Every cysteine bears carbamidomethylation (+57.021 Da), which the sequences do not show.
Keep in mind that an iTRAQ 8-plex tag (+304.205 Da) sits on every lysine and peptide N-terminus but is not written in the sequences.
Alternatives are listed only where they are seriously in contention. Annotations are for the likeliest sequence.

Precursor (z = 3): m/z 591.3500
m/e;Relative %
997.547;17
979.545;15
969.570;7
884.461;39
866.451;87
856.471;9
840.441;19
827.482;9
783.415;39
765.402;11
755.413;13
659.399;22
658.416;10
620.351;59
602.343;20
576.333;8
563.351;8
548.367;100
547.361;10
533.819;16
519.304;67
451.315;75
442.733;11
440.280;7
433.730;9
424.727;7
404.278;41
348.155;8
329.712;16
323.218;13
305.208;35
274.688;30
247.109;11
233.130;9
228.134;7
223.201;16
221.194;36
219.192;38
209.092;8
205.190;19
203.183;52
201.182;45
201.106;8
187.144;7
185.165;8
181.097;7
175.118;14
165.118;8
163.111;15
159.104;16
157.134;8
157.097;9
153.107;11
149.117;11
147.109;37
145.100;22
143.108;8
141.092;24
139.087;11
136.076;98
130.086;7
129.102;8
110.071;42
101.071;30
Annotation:
mz,ion
451.315,y1
548.367,y2
274.688,y2(2+)
404.278,b1
519.304,b2
620.351,b3
783.415,b4
884.461,b5
997.547,b6
658.416,y3-18
659.399,y3-17
602.343,b3-18
765.402,b4-18
866.451,b5-18
755.413,a4
856.471,a5
228.134,VQ internal
101.071,imm. Q
136.076,imm. Y
Best hit: VDTYTLVQPK [0.99]
Monoisotopic mass: 1771.0341 Da
Explained intensity: 52%
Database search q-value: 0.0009
Neutral mass: 1771.028 Da
Order taken from the database: V7-Q8

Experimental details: Organism(s): Capra hircus. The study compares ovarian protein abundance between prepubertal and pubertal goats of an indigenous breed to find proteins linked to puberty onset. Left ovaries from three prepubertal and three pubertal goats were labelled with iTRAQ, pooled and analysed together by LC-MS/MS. Conditions of this sample: strain: Anhui white goat; material: ovary; itraq mix: prepubertal and pubertal ovaries. Protease used: trypsin. MS instrument: Q Exactive HF.